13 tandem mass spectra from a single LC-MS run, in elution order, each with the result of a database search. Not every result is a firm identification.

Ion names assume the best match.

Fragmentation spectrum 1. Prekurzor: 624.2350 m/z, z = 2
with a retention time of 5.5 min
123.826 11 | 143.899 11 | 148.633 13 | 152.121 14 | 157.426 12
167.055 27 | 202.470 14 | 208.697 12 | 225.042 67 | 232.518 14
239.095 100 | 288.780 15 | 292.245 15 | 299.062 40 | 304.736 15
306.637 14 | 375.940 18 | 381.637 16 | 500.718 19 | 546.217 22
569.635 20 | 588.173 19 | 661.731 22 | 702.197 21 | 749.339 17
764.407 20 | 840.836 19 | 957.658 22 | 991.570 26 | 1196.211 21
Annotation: none made
Possible peptides: no confident match
Measured neutral mass: 1246.455 Da

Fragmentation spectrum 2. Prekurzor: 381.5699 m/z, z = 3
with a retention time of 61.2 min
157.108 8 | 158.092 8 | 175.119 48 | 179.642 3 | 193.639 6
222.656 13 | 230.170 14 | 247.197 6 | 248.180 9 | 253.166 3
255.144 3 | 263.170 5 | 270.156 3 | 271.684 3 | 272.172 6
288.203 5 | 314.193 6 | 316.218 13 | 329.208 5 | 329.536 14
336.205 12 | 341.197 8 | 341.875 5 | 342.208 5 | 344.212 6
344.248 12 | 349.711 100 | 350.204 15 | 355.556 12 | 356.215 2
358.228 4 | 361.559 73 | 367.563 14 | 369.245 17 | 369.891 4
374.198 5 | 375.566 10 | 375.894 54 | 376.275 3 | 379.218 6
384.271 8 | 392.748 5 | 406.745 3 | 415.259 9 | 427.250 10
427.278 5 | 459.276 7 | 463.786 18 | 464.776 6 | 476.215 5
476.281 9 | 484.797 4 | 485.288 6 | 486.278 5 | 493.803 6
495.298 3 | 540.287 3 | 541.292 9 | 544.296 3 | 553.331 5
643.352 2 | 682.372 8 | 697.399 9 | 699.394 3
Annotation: none made
Possible peptides: not identified
Measured neutral mass: 1141.688 Da

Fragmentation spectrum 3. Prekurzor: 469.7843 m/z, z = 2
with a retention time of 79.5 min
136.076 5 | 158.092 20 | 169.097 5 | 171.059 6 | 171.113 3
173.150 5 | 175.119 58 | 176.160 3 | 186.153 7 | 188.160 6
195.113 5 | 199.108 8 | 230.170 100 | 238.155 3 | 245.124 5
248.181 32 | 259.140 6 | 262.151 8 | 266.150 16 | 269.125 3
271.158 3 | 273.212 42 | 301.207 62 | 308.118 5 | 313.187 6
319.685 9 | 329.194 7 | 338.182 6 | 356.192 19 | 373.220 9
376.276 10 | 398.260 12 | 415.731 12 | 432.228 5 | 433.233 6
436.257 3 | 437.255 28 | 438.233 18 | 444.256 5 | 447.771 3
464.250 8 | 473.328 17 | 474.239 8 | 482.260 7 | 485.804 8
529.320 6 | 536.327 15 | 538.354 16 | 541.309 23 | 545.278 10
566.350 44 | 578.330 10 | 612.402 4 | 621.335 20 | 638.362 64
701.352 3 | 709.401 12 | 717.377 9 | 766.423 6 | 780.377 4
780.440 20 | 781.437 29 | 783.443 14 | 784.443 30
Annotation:
175.12 → y1 +R
373.22 → y3 +PT
444.26 → y4 +A
541.31 → y5 +P
271.16 → y5²⁺
638.36 → y6 +P
319.69 → y6²⁺
301.21 → b1 +[+229.1629]-A
398.26 → b2 +P
566.35 → b4 +PA
158.09 → y1-NH3
259.14 → y2-NH3
356.19 → y3-NH3
262.15 → y5-H2O²⁺
621.34 → y6-NH3
273.21 → a1
538.35 → a4
169.10 → int. PA
171.11 → int. PT-CO
195.11 → int. PP
199.11 → int. PT
266.15 → int. PPA
464.25 → int. PPAPT
230.17 → tag ion
Possible peptides:
1) [+229.1629]-APPAPTR: moderate
Measured neutral mass: 937.554 Da

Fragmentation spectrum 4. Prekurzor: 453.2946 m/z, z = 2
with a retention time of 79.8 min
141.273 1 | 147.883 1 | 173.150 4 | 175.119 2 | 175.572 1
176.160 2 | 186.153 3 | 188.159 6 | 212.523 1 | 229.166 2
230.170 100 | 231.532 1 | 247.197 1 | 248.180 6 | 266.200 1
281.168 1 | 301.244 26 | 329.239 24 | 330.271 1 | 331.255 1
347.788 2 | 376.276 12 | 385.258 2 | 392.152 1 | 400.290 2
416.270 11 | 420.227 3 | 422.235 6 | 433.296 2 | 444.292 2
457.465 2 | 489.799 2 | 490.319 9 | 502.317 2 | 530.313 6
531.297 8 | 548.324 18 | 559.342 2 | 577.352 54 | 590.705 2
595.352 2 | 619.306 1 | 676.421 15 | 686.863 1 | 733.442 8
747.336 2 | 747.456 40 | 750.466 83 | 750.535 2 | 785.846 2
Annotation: none made
Possible peptides: no confident match
Measured neutral mass: 904.575 Da

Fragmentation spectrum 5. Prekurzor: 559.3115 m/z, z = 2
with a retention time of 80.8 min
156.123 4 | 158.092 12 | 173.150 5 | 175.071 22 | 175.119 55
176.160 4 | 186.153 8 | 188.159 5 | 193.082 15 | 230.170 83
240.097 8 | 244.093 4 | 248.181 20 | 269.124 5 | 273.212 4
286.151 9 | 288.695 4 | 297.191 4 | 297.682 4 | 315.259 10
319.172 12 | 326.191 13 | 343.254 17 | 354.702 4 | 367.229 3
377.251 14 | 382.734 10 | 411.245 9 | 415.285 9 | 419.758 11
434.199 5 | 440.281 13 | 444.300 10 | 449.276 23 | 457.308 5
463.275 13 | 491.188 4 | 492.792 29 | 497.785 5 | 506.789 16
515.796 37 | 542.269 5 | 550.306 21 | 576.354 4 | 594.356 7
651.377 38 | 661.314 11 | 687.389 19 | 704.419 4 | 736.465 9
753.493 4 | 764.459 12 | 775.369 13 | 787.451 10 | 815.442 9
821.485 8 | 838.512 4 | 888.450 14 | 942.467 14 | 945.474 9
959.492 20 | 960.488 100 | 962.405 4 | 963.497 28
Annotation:
175.12 → y1 +R
775.37 → y6
343.25 → b1 +[+229.1629]-L
444.30 → b2 +T
687.39 → b4 +DQ
815.44 → b5 +Q
158.09 → y1-NH3
286.15 → y2-NH3
542.27 → y4-NH3
315.26 → a1
787.45 → a5
550.31 → precursor-H2O²⁺
230.17 → tag ion
Possible peptides:
1) [+229.1629]-LTDQQQR: weak
Measured neutral mass: 1116.608 Da

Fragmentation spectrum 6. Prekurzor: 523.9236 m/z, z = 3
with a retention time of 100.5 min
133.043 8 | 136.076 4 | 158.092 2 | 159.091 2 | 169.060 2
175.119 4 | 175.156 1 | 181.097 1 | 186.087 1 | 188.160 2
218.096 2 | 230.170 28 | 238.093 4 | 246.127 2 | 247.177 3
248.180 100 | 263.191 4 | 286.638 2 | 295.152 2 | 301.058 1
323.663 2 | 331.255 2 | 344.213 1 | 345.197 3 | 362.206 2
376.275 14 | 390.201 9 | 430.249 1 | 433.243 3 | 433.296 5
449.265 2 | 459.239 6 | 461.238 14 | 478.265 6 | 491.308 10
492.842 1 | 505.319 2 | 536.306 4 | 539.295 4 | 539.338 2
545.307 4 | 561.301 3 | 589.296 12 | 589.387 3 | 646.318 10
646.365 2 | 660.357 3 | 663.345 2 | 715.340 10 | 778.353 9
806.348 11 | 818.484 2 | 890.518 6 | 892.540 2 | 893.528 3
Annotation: none made
Possible peptides: not identified
Measured neutral mass: 1568.749 Da

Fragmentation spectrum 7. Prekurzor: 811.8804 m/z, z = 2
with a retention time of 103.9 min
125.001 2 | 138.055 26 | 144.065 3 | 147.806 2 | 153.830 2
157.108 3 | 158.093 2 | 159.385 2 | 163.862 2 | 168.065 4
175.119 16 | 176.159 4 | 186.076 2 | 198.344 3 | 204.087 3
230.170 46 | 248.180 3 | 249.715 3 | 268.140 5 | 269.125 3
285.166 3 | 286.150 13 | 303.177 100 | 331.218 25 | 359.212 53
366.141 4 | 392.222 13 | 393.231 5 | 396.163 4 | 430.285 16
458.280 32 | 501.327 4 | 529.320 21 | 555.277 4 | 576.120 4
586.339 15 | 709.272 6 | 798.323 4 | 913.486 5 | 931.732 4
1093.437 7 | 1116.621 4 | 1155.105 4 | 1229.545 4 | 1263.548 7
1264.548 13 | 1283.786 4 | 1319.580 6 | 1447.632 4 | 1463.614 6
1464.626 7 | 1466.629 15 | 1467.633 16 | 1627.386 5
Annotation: none made
Possible peptides: no reliable match
Measured neutral mass: 1621.746 Da

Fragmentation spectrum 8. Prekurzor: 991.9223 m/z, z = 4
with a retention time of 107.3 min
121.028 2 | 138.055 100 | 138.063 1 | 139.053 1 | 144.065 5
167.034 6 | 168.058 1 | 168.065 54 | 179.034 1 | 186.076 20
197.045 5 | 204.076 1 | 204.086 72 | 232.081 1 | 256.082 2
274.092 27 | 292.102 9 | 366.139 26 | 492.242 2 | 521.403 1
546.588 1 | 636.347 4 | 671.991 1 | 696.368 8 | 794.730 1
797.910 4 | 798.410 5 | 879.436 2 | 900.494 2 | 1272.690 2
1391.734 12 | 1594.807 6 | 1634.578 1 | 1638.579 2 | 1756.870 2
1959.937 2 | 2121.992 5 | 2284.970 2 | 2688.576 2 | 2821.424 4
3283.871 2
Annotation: none made
Possible peptides: no peptide assigned
Measured neutral mass: 3963.660 Da

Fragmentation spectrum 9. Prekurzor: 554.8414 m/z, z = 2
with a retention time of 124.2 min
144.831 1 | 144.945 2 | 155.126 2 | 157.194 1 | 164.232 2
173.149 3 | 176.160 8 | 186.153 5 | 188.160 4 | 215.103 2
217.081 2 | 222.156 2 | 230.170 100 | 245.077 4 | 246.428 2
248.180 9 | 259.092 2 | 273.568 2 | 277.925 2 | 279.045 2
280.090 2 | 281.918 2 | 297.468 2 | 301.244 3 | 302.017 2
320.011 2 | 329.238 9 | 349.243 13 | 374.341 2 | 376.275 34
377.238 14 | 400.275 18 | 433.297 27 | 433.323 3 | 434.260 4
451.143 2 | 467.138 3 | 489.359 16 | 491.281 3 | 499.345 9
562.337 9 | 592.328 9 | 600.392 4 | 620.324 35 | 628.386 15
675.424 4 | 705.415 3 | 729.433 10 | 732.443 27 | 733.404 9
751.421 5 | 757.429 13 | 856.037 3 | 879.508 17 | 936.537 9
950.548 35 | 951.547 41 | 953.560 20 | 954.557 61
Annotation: none made
Possible peptides: unassigned
Measured neutral mass: 1107.668 Da

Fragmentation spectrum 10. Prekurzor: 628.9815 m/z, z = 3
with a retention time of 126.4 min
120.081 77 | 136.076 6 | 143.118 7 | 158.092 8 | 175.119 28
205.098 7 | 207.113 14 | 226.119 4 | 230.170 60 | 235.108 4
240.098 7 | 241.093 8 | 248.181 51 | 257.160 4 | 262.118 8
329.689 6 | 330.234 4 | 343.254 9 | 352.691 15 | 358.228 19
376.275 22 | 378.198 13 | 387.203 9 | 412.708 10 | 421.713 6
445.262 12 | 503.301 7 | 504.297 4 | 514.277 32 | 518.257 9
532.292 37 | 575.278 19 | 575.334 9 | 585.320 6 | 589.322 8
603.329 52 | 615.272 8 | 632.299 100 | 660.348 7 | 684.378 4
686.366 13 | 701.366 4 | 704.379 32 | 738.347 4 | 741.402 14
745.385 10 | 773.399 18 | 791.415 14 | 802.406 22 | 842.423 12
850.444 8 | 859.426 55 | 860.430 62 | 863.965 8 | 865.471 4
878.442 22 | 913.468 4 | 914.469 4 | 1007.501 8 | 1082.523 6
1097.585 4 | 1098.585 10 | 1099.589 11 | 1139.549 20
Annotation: none made
Possible peptides: unknown
Measured neutral mass: 1883.923 Da

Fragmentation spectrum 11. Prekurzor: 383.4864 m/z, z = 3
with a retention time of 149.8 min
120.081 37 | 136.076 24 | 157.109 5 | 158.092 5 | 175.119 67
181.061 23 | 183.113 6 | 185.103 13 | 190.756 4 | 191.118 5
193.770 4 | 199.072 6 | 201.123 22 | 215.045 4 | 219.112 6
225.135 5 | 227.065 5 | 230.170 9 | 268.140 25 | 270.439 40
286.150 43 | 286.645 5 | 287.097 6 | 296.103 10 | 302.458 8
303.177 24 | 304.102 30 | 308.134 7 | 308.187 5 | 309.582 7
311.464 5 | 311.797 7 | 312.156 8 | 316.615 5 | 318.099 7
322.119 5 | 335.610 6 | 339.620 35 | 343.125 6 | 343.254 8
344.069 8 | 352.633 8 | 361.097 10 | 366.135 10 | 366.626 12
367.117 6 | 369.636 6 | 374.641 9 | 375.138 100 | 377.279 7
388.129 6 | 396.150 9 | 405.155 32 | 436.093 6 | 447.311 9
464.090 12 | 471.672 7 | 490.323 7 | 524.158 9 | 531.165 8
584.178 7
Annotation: none made
Possible peptides: no peptide assigned
Measured neutral mass: 1147.437 Da

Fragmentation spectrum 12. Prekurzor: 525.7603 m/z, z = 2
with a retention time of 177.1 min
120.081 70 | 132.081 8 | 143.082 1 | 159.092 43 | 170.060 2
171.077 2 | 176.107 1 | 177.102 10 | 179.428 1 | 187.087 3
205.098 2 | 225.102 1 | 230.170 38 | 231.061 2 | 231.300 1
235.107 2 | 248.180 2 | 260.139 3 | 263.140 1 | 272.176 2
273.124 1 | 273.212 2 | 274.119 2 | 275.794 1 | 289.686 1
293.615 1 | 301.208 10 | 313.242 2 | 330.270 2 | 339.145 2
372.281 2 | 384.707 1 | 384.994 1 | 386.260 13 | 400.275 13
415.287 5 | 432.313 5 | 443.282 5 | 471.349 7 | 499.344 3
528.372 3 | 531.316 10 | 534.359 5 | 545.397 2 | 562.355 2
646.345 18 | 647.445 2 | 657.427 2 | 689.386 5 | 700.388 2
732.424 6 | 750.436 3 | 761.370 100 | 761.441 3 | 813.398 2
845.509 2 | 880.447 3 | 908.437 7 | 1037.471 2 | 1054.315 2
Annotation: none made
Possible peptides: no reliable match
Measured neutral mass: 1049.506 Da

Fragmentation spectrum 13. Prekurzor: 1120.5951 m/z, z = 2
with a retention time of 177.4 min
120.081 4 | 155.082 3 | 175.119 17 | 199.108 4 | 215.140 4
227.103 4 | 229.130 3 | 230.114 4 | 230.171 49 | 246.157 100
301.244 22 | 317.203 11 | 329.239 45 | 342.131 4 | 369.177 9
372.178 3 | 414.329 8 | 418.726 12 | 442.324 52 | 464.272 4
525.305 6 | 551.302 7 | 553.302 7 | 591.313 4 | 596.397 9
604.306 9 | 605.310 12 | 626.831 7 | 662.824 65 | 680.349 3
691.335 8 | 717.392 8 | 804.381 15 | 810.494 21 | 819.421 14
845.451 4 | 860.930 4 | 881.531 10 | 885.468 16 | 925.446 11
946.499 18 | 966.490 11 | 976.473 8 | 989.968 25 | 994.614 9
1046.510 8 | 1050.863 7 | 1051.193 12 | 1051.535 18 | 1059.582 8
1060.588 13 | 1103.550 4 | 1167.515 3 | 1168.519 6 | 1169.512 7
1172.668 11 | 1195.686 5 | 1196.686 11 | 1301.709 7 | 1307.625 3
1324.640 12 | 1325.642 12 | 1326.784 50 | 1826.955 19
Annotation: none made
Possible peptides: unassigned
Measured neutral mass: 2239.176 Da

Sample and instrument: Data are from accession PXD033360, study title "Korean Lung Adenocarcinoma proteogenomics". Material from Homo sapiens was analysed. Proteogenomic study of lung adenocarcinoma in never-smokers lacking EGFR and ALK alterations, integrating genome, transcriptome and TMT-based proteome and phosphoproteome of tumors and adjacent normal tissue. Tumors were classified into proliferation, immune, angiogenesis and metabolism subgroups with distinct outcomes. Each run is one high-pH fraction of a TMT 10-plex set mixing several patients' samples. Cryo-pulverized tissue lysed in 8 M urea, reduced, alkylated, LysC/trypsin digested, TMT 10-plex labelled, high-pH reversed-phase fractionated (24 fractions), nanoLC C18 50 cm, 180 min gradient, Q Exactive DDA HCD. Experimental condition: material: lung tissue; clinical group: never-smoker lung adenocarcinoma without EGFR or ALK alteration; extract: tryptic peptides, high-pH reversed-phase fraction, global proteome; fraction: 8. The sample was digested using trypsin. The mass spectrometer used was Q Exactive, with HCD as the fragmentation method.